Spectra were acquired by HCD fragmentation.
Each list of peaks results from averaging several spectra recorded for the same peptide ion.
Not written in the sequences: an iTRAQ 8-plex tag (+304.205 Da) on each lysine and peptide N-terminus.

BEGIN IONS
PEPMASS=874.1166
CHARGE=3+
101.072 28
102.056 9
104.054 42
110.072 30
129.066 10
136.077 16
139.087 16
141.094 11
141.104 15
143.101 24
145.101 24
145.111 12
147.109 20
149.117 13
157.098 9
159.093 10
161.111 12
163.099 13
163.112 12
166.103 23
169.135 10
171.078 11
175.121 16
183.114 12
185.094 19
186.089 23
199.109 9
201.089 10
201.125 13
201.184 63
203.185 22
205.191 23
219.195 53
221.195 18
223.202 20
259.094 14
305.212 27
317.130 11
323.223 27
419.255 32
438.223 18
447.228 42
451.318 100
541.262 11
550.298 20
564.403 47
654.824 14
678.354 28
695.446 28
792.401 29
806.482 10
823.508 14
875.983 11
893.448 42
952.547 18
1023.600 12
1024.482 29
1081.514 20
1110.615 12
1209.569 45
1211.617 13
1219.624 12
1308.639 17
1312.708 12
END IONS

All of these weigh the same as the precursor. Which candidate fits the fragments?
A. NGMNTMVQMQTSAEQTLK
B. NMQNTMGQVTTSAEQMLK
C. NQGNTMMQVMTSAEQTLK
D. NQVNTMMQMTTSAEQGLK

NMQNTMGQVTTSAEQMLK, choice B. Matching b and y ions: 3 for A, 17 for B, 7 for C and 3 for D.

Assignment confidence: high, 99%
Peak labels:
- y1, 451.318
- y2, 564.403
- y3, 695.446
- y4, 823.508
- y5, 952.547
- y6, 1023.600
- y7, 1110.615
- y9, 1312.708
- b1, 419.255
- b2, 550.298
- b3, 678.354
- b4, 792.401
- b5, 893.448
- b6, 1024.482
- b7, 1081.514
- b8, 1209.569
- b9, 1308.639
- y4-NH3, 806.482
- int VT-H2O, 183.114
- int GQ, 186.089
- int AE, 201.089
- int VT, 201.125
- int MGQ, 317.130
- imm Q, 101.072
- imm E, 102.056
- imm M, 104.054
- whole tag, 305.212